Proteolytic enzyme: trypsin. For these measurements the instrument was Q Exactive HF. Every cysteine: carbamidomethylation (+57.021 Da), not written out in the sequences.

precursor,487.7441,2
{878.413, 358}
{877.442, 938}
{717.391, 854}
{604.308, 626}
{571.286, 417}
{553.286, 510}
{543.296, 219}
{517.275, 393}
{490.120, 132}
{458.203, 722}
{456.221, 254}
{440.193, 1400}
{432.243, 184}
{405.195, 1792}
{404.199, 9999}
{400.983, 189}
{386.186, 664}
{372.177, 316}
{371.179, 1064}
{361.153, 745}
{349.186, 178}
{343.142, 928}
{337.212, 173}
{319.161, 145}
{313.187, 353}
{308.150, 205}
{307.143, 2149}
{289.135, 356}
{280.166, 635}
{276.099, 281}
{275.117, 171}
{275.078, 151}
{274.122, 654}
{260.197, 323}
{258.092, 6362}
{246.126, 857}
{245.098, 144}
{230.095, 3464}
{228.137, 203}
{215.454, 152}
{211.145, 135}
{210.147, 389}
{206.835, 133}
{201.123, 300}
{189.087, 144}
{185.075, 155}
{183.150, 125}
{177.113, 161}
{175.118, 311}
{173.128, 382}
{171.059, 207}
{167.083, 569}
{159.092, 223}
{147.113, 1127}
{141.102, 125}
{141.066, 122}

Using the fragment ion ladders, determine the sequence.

For the precursor at m/z 487.7441 in charge state 2+, the neutral mass is 973.474 Da.

Reading from the C-terminal end, the y series starts at water plus a proton (19.018):
y1 147.113: +128.095 = K
y2 307.143: +160.030 = C(+57.02)
y3 404.199: +97.056 = P
y4 517.275: +113.076 = L/I
y5 604.308: +87.033 = S
y6 717.391: +113.083 = L/I
Difference between MH+ and the last y ion: 257.09 = a gap that could be C(+57.02) + P, or E + Q

The b ladder begins at 1.007 (a proton) and is read from the N-terminus:
b2 258.092: +257.085 = a gap that could be C(+57.02) + P, or E + Q
b3 371.179: +113.087 = L/I
b4 458.203: +87.024 = S
b5 571.286: +113.083 = L/I
Between the last b ion and the whole peptide (MH+ - H2O): 385.18 = a stretch that the mass alone does not identify

What the steps support is <gap 257.085>LSLPCK; they leave the rest open. I and L are not distinguished.

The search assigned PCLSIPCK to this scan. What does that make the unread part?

- PC(cam): calculated 257.083, observed 257.085
Total: 973.473 Da calculated, 973.474 Da from the precursor.

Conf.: 0.99
Peak labels: 147.113 y1 | 173.128 int LS-CO | 183.150 int IP-CO | 201.123 int LS | 211.145 int IP | 230.095 a2 | 246.126 int CL-CO | 258.092 b2 | 274.122 int CL | 289.135 y2-H2O | 307.143 y2 | 343.142 int CLS-H2O | 361.153 int CLS | 371.179 b3 | 386.186 y3-H2O | 404.199 y3 | 440.193 b4-H2O | 458.203 b4 | 517.275 y4 | 543.296 a5 | 553.286 b5-H2O | 571.286 b5 | 604.308 y5 | 717.391 y6 | 877.442 y7